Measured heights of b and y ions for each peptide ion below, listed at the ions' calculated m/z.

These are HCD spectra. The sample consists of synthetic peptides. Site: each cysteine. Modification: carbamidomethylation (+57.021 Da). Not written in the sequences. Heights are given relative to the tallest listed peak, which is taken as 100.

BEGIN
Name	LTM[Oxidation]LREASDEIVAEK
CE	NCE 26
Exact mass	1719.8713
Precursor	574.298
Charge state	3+
mass/charge,relative abundance,label
147.113,7,y1
215.139,20,b2
276.155,5,y2
280.176,1,y5++
316.183,2,b5++
344.697,1,y6++
347.193,12,y3
362.174,2,b3
380.705,3,b6++
416.223,5,b7++
445.727,2,y8++
446.261,15,y4
459.739,3,b8++
475.258,1,b4
481.245,1,y9++
517.253,6,b9++
559.345,11,y5
581.774,9,b10++
623.817,9,y11++
638.316,2,b11++
680.359,24,y12++
687.850,2,b12++
688.388,9,y6
753.877,100,y13++
760.402,1,b6
787.890,1,b14++
803.415,9,y7
804.401,98,y14++
831.439,4,b7
890.447,11,y8
918.471,2,b8
961.484,1,y9
1033.498,2,b9
1162.541,6,b10
1275.625,1,b11
END

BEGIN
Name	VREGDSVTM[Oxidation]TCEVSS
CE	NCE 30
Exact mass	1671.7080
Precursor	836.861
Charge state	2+
mass/charge,relative abundance,label
106.050,5,y1
193.082,51,y2
256.177,13,b2
292.150,9,y3
496.229,24,b9++
546.753,36,b10++
557.268,37,b5
626.768,17,b11++
644.300,20,b6
682.271,45,y6
691.290,76,b12++
740.824,15,b13++
743.368,100,b7
784.340,12,b14++
844.416,39,b8
991.451,68,b9
1092.499,52,b10
1252.530,29,b11
1381.572,68,b12
1480.641,18,b13
END

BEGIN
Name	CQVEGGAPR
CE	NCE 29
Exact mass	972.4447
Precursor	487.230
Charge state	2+
mass/charge,relative abundance,label
175.119,10,y1
272.172,10,y2
289.096,80,b2
388.165,27,b3
400.230,8,y4
457.252,57,y5
517.208,3,b4
586.294,84,y6
685.363,100,y7
813.421,3,y8
END

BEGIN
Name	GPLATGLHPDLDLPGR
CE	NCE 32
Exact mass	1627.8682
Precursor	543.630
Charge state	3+
mass/charge,relative abundance,label
155.081,61,b2
165.100,1,y3++
175.119,3,y1
232.140,1,y2
268.166,17,b3
329.193,12,y3
339.203,4,b4
440.250,1,b5
441.738,12,y8++
442.277,36,y4
480.251,18,b10++
510.267,27,y9++
557.304,5,y5
566.809,1,y10++
595.320,13,y11++
645.844,44,y12++
650.848,1,b13++
670.388,15,y6
681.362,76,y13++
737.904,44,y14++
747.415,1,b8
785.415,9,y7
786.431,1,y15++
882.468,100,y8
1019.527,12,y9
1132.611,1,y10
1187.605,1,b12
1189.632,1,y11
END

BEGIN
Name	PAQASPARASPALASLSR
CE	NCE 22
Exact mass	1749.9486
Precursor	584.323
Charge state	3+
mass/charge,relative abundance,label
169.097,36,b2
175.119,13,y1
297.156,36,b3
368.193,21,b4
407.743,24,y8++
455.225,19,b5
462.267,9,y4
469.246,42,b10++
533.304,12,y5
552.278,17,b6
553.291,22,b12++
609.833,11,b13++
645.352,10,b14++
648.873,93,y13++
692.389,61,y14++
727.907,90,y15++
791.937,100,y16++
814.478,22,y8
827.455,49,y17++
END

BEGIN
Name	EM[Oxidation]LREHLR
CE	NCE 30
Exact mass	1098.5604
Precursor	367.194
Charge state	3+
mass/charge,relative abundance,label
175.119,55,y1
213.135,20,y3++
277.656,2,y4++
288.203,73,y2
355.706,58,y5++
412.248,100,y6++
425.262,27,y3
485.766,12,y7++
554.305,23,y4
END

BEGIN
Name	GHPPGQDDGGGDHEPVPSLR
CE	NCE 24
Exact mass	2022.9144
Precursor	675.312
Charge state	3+
mass/charge,relative abundance,label
175.119,1,y1
195.088,30,b2
292.140,3,b3
467.759,2,y8++
472.288,2,y4
574.273,1,b6
610.805,5,y12++
614.242,3,b13++
668.409,20,y6
678.764,11,b14++
776.824,2,b16++
797.452,3,y7
804.327,1,b8
818.372,3,y16++
866.898,18,y17++
915.424,100,y18++
934.510,1,y8
END

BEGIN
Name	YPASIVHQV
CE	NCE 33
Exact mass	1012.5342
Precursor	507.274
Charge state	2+
mass/charge,relative abundance,label
118.086,3,y1
246.145,22,y2
261.123,35,b2
332.160,9,b3
383.204,88,y3
384.706,4,b7++
419.193,5,b4
425.743,100,y8++
448.735,3,b8++
482.272,25,y4
532.277,3,b5
595.356,12,y5
631.345,6,b6
682.388,70,y6
753.425,85,y7
768.404,10,b7
850.478,30,y8
END

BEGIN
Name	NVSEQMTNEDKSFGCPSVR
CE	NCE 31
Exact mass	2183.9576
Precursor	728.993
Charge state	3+
mass/charge,relative abundance,label
175.119,15,y1
214.119,41,b2
274.187,2,y2
301.151,7,b3
361.219,2,y3
458.272,35,y4
519.263,4,y9++
558.252,2,b5
576.777,4,y10++
618.303,7,y5
641.298,2,y11++
675.324,32,y6
682.293,2,b12++
698.320,10,y12++
748.844,23,y13++
814.364,26,y14++
822.393,24,y7
878.393,17,y15++
909.425,39,y8
942.914,15,y16++
986.430,100,y17++
1037.520,14,y9
1152.547,14,y10
1281.589,7,y11
1395.632,11,y12
1496.680,8,y13
1627.720,4,y14
END

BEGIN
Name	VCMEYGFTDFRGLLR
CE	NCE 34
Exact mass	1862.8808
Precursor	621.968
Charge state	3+
mass/charge,relative abundance,label
175.119,25,y1
260.106,35,b2
288.203,3,y2
381.243,45,y6++
391.147,3,b3
458.309,7,y4
489.280,4,y8++
562.814,5,y9++
591.325,31,y10++
672.857,59,y11++
737.378,56,y12++
761.478,8,y6
802.898,100,y13++
876.505,2,y7
882.913,37,y14++
977.553,2,y8
END

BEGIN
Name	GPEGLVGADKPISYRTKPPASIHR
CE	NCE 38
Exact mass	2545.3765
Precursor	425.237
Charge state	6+
mass/charge,relative abundance,label
155.081,54,b2
156.593,9,y2++
175.119,98,y1
284.124,63,b3
312.178,46,y2
340.696,16,y6++
341.146,26,b4
389.222,41,y7++
425.262,39,y3
454.230,22,b5
512.294,74,y4
541.642,20,y14+++
583.331,67,y5
584.341,20,y15+++
663.375,17,y11++
680.384,100,y6
698.392,17,y19+++
706.891,55,y12++
763.434,41,y13++
777.437,46,y7
811.960,100,y14++
END